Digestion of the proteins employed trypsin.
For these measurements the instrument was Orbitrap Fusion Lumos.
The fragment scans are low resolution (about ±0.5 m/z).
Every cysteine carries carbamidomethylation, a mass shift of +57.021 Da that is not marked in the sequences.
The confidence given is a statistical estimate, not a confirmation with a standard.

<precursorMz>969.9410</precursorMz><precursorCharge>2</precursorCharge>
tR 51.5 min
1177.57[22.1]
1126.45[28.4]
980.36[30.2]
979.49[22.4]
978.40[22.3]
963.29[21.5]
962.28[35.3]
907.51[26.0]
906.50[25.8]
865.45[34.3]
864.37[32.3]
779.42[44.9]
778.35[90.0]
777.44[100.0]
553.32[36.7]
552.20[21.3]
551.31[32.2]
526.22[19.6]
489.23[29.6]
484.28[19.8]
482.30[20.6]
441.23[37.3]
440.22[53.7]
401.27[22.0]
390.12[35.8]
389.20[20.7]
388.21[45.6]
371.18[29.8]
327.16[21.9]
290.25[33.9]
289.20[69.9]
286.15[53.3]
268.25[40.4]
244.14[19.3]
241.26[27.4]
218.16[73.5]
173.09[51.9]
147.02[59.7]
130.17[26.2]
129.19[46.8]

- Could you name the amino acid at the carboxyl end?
  Residue: lysine (K).

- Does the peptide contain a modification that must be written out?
  Yes. To be listed: oxidation on M9 and dioxidation on M14.

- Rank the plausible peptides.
  - ATIDGLENM(ox)NSPEM(diox)VAAK (0.90)

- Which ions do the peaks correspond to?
  777.44 -> y7 | 218.16 -> y2 | 289.20 -> y3 | 147.02 -> y1 | 440.22 -> b5-18 | 286.15 -> b3 | 173.09 -> b2 | 129.19 -> y1-18 | 388.21 -> y4 | 268.25 -> b3-18 | 553.32 -> b6-18 | 864.37 -> y8 | 551.31 -> y5 | 371.18 -> y4-17 | 978.40 -> y9 | 401.27 -> b4

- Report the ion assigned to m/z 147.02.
  That's y1 at m/z 147.02, in other words the last residue (K), charge 1+.

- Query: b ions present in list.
  b2, b3 and b4.

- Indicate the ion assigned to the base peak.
  m/z 777.44 is y7: the last 7 residues (PEMVAAK), charge 1+.

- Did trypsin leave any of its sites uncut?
  No missed cleavages.